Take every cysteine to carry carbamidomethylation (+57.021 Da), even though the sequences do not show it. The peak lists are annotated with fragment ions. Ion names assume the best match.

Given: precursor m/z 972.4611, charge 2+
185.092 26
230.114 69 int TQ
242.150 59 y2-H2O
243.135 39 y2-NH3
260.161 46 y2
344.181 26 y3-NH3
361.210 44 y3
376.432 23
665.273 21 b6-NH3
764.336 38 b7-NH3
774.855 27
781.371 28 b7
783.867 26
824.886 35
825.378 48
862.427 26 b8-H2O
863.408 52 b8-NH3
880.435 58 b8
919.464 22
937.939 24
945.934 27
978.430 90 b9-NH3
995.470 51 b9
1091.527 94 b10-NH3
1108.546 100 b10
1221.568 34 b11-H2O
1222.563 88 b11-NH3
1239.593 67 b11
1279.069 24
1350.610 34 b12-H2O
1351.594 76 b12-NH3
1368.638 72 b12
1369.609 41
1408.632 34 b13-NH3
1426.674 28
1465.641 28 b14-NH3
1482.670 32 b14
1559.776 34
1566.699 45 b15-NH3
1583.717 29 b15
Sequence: QFGPDHVVDLMEGGTTQL (confidence 0.99)
Modifications: none
Molecular formula: C84H130N22O29S
Calculated monoisotopic mass: 1942.9095 Da
Matched intensity: 78%
Cleavages seen: 9 of 17
Taxon: Ferrimicrobium acidiphilum
Measured neutral mass: 1942.908 Da

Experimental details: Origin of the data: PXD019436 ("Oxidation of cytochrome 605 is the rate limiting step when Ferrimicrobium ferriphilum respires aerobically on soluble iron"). The sample material stems from Ferrimicrobium acidiphilum DSM 19497. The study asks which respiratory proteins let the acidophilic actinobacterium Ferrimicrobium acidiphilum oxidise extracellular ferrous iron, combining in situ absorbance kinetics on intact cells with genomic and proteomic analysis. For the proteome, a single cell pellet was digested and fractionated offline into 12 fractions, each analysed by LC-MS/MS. Sample conditions: strain: DSM 19497; material: cells. Protein cleavage by trypsin. For these measurements the instrument was Orbitrap Fusion and fragmentation was done by HCD.